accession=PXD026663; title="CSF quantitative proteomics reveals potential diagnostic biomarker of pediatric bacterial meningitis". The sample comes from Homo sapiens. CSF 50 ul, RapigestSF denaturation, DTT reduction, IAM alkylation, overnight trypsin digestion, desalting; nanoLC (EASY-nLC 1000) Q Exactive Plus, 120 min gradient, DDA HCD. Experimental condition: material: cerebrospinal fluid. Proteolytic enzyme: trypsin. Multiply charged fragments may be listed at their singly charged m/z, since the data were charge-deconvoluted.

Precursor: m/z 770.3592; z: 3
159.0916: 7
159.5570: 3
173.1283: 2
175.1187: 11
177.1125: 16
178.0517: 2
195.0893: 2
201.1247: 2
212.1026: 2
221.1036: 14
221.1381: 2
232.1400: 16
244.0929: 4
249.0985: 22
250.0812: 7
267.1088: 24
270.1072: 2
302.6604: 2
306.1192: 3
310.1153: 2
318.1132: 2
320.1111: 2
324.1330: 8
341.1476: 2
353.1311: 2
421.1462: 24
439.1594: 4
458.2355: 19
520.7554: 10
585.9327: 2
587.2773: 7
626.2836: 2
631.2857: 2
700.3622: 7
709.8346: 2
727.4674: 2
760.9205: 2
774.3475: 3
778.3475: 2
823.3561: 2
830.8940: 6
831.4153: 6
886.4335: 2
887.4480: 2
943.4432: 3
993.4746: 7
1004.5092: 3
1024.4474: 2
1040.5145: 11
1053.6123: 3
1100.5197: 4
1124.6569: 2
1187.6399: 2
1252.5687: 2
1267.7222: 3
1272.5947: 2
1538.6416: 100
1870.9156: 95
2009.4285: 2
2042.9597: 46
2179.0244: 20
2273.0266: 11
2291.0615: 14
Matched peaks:
y1 175.1187
HG internal 195.0893
NP internal 212.1026
y2 232.1400
GDA internal 244.0929
b2-H2O 249.0985
b2 267.1088
GDP internal 270.1072
b3-H2O 306.1192
HGD internal 310.1153
b3 324.1330
PGDA internal 341.1476
b4-H2O 421.1462
b4 439.1594
y4 458.2355
y10++ 520.7554
y5 587.2773
b11-H2O++ 626.2836
b6-H2O 631.2857
y6 700.3622
y13++ 709.8346
y14++ 774.3475
y15++ 830.8940
y8 886.4335
y9 943.4432
y18++ 993.4746
b9-H2O 1024.4474
y10 1040.5145
y17 1870.9156
y19 2042.9597
Best candidate: EHGDPLIEELNPGDALEPEGR plus a sodium ion in place of a proton (+21.982 Da), site not determined, 90%
Protein: Cartilage acidic protein 1 (CRTAC1, Q9NQ79)
Residues: 383-403
Taxon: Homo sapiens
Neutral mass: 2308.056 Da